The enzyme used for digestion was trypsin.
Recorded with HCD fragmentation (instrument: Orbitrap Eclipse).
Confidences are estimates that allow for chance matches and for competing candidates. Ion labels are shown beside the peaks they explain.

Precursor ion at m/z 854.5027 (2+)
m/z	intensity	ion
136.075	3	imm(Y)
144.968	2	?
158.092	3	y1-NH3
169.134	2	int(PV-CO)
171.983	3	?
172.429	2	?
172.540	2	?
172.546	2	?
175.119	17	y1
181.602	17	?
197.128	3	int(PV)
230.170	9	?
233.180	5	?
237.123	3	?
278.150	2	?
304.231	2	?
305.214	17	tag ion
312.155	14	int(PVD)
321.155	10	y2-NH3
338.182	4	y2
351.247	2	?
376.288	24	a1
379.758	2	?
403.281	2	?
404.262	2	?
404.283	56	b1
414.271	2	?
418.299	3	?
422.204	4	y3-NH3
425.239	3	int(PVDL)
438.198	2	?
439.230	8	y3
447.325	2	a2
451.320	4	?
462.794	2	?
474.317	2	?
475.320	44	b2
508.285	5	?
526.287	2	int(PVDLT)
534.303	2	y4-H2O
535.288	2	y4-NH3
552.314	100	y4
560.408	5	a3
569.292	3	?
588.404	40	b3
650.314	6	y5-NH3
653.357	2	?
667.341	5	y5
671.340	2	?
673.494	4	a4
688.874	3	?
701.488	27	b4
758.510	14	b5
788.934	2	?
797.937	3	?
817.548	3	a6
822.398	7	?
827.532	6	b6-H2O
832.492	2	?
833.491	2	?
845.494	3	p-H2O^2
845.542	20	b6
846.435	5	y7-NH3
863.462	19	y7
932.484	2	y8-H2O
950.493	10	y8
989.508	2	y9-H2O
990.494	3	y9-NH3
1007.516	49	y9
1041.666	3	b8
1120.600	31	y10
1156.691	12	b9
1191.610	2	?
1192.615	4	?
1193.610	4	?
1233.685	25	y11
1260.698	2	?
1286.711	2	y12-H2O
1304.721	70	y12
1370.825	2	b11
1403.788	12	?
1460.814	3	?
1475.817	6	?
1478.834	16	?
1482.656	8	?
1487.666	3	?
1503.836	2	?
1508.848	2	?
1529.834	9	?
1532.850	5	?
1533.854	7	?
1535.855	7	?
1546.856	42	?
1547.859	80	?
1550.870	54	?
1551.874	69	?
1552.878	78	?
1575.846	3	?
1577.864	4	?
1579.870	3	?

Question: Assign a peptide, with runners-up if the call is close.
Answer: (+304.21)-VALIGSPVDLTYR (confidence 99%)

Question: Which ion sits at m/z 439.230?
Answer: Peak m/z 439.230 -> y3: the last 3 residues (TYR), charge 1+.

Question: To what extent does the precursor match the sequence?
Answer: Compared with the calculated m/z (854.5019), the error amounts to +1.0 ppm.